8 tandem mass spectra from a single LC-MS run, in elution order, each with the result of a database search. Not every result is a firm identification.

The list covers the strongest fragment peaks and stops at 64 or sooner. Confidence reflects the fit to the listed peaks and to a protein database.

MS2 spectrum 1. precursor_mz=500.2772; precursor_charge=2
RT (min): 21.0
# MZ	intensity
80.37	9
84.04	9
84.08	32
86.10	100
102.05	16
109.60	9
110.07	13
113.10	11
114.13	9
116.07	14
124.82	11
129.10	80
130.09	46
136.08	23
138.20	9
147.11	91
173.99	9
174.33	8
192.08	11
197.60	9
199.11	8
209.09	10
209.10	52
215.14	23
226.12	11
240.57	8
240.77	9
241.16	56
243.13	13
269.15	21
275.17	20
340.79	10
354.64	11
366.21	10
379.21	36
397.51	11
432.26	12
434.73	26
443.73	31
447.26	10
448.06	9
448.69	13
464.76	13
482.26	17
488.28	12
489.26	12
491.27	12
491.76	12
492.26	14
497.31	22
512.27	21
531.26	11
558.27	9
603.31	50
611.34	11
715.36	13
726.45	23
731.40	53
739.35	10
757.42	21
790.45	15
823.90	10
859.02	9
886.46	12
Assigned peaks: nothing assigned
Proposed peptide: no peptide assigned

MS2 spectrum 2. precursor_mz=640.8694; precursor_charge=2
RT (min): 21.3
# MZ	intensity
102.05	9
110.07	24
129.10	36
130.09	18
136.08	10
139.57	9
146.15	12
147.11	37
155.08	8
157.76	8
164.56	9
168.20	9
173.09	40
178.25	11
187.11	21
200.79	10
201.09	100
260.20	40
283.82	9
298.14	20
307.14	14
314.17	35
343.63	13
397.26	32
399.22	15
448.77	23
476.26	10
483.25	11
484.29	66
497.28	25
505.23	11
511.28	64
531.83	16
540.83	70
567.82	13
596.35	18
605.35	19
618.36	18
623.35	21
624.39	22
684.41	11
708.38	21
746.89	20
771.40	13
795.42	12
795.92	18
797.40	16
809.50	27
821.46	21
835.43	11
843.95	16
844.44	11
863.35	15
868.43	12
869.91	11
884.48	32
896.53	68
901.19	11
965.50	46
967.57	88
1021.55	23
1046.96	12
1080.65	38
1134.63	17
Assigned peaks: imm. E 102.05, imm. H 110.07, y1-H2O 129.10, y1-NH3 130.09, y1 147.11, a2 173.09, b2 201.09, y2 260.20, b3 314.17, y3 397.26, y7(2+) 448.77, y8(2+) 484.29, b9(2+) 511.28, y9-H2O(2+) 531.83, y9(2+) 540.83, b10(2+) 567.82, y10-H2O(2+) 596.35, y10(2+) 605.35, y5 624.39, b7 771.40, y6 809.50, b8 884.48, y7 896.53, y8 967.57, b9 1021.55, y9 1080.65, b10 1134.63
Proposed peptide: AELASK(cam)NIHIK
Estimated probability: 90%
Formula: C56H97N17O17

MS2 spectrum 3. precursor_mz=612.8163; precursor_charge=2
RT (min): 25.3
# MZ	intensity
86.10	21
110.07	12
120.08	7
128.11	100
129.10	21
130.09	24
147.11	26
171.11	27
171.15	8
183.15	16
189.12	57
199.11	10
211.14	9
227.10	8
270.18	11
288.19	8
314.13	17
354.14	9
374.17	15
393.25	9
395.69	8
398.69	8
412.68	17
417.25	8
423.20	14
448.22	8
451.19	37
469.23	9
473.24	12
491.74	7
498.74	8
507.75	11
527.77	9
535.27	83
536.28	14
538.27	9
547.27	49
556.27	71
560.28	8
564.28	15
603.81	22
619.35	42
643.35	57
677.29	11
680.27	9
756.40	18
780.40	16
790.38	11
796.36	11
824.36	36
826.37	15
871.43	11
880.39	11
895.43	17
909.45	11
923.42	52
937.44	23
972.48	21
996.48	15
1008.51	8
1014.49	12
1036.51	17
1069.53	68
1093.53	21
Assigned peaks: nothing assigned
Proposed peptide: unknown

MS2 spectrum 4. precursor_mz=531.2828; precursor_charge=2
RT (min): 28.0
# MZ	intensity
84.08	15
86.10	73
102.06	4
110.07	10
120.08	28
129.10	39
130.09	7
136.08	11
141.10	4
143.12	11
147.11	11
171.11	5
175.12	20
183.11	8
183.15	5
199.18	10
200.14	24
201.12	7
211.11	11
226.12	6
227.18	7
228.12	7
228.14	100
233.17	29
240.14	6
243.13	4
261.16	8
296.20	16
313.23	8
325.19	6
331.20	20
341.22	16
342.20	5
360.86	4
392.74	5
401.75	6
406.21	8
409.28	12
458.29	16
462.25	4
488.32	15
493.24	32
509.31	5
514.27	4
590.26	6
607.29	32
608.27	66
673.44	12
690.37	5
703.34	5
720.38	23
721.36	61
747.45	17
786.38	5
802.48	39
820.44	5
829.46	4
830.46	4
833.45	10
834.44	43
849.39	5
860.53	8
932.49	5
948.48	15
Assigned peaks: imm. L/I 86.10, y1 175.12, internal-II-CO 199.18, a2 200.14, b2-NH3 211.11, internal-II 227.18, b2 228.14, a3 313.23, b3 341.22, internal-IIN(deam) 342.20, y4 406.21, y5 493.24, y6-H2O 590.26, y6 608.27, y7-H2O 703.34, y7 721.36, y8 834.44, y9 948.48
Proposed peptide: LNIIN(deam)SGSSR
Estimated probability: 95%
Formula: C43H76N14O17

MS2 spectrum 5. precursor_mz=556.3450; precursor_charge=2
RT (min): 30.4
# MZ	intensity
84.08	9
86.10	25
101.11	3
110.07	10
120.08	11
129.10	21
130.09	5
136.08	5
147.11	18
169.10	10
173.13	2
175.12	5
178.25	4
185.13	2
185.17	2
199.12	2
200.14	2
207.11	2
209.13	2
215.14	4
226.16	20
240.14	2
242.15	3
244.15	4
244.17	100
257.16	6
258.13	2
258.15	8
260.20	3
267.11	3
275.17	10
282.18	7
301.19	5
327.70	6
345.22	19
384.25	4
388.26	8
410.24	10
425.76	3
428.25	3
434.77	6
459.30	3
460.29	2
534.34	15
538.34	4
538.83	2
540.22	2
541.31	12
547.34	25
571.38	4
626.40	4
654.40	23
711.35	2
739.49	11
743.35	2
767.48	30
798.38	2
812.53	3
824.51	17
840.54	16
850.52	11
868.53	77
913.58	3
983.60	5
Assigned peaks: imm. K-NH3 84.08, imm. L/I 86.10, imm. K 101.11, y1-H2O 129.10, y1-NH3 130.09, y1 147.11, b1 199.12, internal-IT 215.14, y2-H2O 226.16, internal-QI 242.15, y2 244.17, b5(2+) 327.70, y3 345.22, b6(2+) 384.25, b7-H2O(2+) 425.76, b7(2+) 434.77, b4 541.31, prec-H2O(2+) 547.34, y5 571.38, a5 626.40, b5 654.40, a6 739.49, b6 767.48, y7 812.53, a7 840.54, b7-H2O 850.52, b7 868.53, y8 913.58
Proposed peptide: (ac)-RTQIIITPK
Estimated probability: 70%

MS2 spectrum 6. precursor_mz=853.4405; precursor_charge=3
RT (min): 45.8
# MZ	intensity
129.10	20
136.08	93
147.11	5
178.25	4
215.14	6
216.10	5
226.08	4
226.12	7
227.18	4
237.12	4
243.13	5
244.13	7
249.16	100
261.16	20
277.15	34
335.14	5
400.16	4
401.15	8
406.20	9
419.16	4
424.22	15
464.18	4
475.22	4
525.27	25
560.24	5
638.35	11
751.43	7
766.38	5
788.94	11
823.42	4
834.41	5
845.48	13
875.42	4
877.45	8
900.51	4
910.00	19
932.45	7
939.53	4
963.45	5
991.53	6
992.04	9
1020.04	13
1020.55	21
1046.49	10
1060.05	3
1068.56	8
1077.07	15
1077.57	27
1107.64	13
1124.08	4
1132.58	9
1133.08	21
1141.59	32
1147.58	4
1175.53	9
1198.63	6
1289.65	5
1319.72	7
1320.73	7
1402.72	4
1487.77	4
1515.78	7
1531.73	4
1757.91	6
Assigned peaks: y1-H2O 129.10, imm. Y 136.08, y1 147.11, internal-IT 215.14, internal-LL 227.18, internal-LE 243.13, y2-NH3 244.13, a2 249.16, y2 261.16, b2 277.15, internal-NGY 335.14, b3 406.20, y3 424.22, internal-ENGY 464.18, y4 525.27, b5-NH3 560.24, y5 638.35, y6 751.43, y14(2+) 788.94, y15(2+) 845.48, y16(2+) 910.00, y17(2+) 991.53, y17(2+)+i 992.04, y18(2+) 1020.04, y18(2+)+i 1020.55, y19-NH3(2+) 1068.56, y19(2+) 1077.07, y19(2+)+i 1077.57, y10 1107.64, y20-H2O(2+) 1132.58, y20-NH3(2+) 1133.08, y20(2+) 1141.59, y12 1319.72, y12+i 1320.73
Proposed peptide: YLENGYEITRPN(deam)GSVLLLTYNK
Estimated probability: 98%
Formula: C116H180N28O37

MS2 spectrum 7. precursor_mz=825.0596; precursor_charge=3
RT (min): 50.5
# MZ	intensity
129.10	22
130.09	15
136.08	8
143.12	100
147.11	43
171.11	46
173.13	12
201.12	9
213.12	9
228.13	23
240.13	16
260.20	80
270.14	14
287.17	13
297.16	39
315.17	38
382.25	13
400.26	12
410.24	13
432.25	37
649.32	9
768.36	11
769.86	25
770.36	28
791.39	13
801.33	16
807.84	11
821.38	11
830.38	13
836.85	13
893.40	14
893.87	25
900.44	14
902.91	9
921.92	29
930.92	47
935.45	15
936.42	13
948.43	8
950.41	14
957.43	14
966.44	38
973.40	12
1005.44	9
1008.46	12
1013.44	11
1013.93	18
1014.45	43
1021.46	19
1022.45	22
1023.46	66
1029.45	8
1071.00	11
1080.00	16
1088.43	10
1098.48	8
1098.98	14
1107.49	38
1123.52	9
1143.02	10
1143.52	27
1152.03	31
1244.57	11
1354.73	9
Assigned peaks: y1-H2O 129.10, y1-NH3 130.09, imm. Y 136.08, a2 143.12, y1 147.11, b2 171.11, internal-SI-CO 173.13, internal-SI 201.12, b3 228.13, y2 260.20, a4 287.17, b4-H2O 297.16, b4 315.17, b5-H2O 410.24, y4 432.25, y23(3+) 768.36, y7 791.39, y15-H2O(2+) 821.38, y15(2+) 830.38, y17-H2O(2+) 893.40, y18-H2O(2+) 921.92, y18(2+) 930.92, y9 935.45, y19-H2O(2+) 957.43, y19(2+) 966.44, y20-H2O(2+) 1014.45, y20(2+) 1023.46, y21-H2O(2+) 1071.00, y21(2+) 1080.00, y10 1088.43, y22(2+) 1123.52, y23-H2O(2+) 1143.02, y23-NH3(2+) 1143.52, y23(2+) 1152.03
Proposed peptide: GIGSINAGGSPLYVVDGSPFDGDIK plus a potassium ion in place of a proton (+37.956 Da), site not determined
Estimated probability: 90%

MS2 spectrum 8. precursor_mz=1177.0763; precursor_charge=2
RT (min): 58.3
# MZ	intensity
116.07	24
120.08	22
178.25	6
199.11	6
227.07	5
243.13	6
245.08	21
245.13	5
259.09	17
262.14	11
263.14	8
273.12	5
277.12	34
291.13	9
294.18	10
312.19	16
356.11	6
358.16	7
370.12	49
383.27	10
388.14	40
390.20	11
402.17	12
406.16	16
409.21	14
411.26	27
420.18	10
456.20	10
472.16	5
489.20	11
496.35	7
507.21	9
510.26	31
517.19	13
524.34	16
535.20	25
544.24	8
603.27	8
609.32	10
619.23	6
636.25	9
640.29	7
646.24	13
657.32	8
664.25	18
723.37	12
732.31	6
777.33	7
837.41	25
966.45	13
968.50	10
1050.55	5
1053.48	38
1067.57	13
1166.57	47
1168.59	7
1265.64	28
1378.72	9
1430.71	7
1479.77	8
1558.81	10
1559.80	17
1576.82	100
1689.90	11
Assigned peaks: imm. F 120.08, internal-PT 199.11, b2-H2O 227.07, internal-EL 243.13, b2 245.08, internal-DE(me) 259.09, y2 262.14, internal-E(me)F-CO 263.14, internal-E(me)F-H2O 273.12, internal-FE 277.12, internal-E(me)F 291.13, internal-LPT-H2O 294.18, internal-LPT 312.19, b3-H2O 370.12, b3 388.14, internal-FEL 390.20, internal-E(me)FE-H2O 402.17, internal-DE(me)F 406.16, y3 409.21, internal-PTLV 411.26, internal-E(me)FE 420.18, a4 507.21, y4 510.26, b4-H2O 517.19, internal-PTLVL 524.34, b4 535.20, y5 609.32, a5 636.25, b5-H2O 646.24, b5 664.25, y6 723.37, b6 777.33, y7 837.41, y8 966.45, y9 1053.48, y10 1166.57, y11 1265.64, y12 1378.72, y13 1479.77, y14-H2O 1558.81, y14-NH3 1559.80, y14 1576.82, y15 1689.90
Proposed peptide: EDE(me)FELPTLVLSENNVTFDK
Estimated probability: 80%
Alternatives: E(me)DEFELPTLVLSENNVTFDK 10%
The fragments leave the site open.

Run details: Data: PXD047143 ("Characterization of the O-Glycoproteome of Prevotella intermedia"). The sample analysed here came from Prevotella intermedia ATCC 25611 = DSM 20706. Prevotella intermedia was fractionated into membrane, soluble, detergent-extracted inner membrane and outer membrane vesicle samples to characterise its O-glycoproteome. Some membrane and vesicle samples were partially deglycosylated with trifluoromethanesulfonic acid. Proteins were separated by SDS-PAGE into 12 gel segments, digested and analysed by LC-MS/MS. Sample details: strain: ATCC 25611. Proteolysis was carried out with trypsin. Measured on Orbitrap Fusion Lumos.